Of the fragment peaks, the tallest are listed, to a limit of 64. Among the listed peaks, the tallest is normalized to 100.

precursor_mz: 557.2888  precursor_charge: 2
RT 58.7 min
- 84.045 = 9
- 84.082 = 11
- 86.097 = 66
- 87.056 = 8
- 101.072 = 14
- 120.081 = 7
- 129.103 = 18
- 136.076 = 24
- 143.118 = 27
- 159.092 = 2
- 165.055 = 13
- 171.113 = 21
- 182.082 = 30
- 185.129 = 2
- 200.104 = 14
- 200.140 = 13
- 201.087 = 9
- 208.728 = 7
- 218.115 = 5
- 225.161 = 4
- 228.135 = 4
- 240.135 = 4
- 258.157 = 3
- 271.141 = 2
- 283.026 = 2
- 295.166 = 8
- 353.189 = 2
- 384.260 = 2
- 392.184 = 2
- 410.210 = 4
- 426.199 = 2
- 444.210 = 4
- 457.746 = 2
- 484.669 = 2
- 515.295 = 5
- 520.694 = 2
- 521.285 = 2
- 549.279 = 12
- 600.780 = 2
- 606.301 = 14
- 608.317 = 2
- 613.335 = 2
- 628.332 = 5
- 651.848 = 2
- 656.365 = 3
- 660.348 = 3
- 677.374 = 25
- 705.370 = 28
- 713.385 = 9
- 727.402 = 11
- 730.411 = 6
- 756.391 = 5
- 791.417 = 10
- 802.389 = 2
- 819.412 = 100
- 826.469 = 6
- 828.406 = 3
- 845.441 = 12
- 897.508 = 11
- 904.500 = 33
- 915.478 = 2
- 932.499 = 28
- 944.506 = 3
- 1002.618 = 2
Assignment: TRYQGVNLY
Probability: 99%
Modified residues: none
Backbone bonds with an ion: 6 of 8
Source protein: Polyadenylate-binding protein 1 (PABPC1, P11940)
Protein positions: 289-297
Neutral mass: 1112.563 Da
Explained peaks: 819.412: b(7); 86.097: Imm-L/I; 904.500: a(8); 182.082: y(1); 932.499: b(8); 705.370: b(6); 677.374: a(6); 136.076: Imm-Y; 606.301: b(5); 101.072: Imm-Q; 200.140: internal NL-CO; 549.279: b(4); 791.417: a(7); 84.045: Imm-Q-NH3; 295.166: y(2); 87.056: Imm-N; 410.210: b(7)++; 228.135: internal NL; 258.157: b(2); 802.389: b(7)-NH3; 271.141: internal GVN; 521.285: a(4); 392.184: y(3)-NH3; 457.746: b(8)-H2O++; 353.189: b(6)++; 915.478: b(8)-NH3
Apparently also in the isolation window: GLVDEKALAQA, charge 2, m/z 557.81; its peaks: 171.113: b(2); 218.115: y(2); 713.385: b(7); 730.411: y(7); 826.469: b(8); 845.441: y(8); 897.508: b(9); 944.506: y(9)

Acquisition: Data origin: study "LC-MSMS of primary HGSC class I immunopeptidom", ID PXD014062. The sample material stems from Homo sapiens. The sample: material: ovarian tumor tissue; clinical group: high-grade serous ovarian carcinoma; extract: MHC class I immunoprecipitated peptides (W6/32). The peptides were analyzed without enzymatic digestion. Instrument for these spectra: Q Exactive HF.